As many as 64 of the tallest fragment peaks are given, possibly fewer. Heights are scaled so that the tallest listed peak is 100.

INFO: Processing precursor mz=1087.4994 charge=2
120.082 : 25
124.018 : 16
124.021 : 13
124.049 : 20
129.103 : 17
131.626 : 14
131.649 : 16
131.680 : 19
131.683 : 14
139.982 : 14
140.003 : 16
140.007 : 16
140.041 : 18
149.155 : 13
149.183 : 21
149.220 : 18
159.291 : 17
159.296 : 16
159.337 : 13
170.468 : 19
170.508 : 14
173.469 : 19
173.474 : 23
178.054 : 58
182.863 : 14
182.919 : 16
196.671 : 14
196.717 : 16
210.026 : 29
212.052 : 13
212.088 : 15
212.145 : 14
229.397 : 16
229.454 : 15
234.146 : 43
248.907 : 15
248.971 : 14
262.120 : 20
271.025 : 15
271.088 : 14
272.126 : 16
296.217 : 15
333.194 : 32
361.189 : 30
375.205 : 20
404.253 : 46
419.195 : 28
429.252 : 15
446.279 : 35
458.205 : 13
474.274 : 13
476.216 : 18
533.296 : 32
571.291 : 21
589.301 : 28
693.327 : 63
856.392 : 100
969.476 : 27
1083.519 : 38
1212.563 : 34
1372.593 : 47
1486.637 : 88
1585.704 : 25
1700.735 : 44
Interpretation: IGFGVDVNC[Carbamidomethyl]ENIYC[Carbamidomethyl]EGISK 99%
Mods: carbamidomethylation on C9 and carbamidomethylation on C14
Error: +1.0 ppm
Share of listed intensity explained: 54%
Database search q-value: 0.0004
Order not shown by the fragments: I1-G4, G16-I17, S18-K19
Fragment matches: {"856.392": "y7+", "1486.637": "y12+", "693.327": "y6+", "1372.593": "y11+", "404.253": "y4+", "1700.735": "y14+", "234.146": "y2+", "1083.519": "y9+", "446.279": "a5+", "1212.563": "y10+", "533.296": "y5+", "361.189": "internal GFGV", "589.301": "b6+", "419.195": "internal FGVD", "969.476": "y8+", "120.082": "imm F", "1585.704": "y13+", "571.291": "b6-H2O+", "375.205": "b4+", "262.120": "internal GFG", "129.103": "y1-H2O+", "272.126": "internal GVD", "474.274": "b5+"}

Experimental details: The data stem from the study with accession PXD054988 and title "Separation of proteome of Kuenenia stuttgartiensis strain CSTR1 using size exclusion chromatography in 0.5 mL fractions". The material is from Candidatus Kuenenia stuttgartensis. Experimental condition: run type: fraction series; strain: CSTR1; material: cell extract; extract: size exclusion fraction F18 (0.5 mL); fraction: F18. Protein digestion was performed with trypsin. Mass spectrometer Orbitrap Fusion, fragmentation HCD.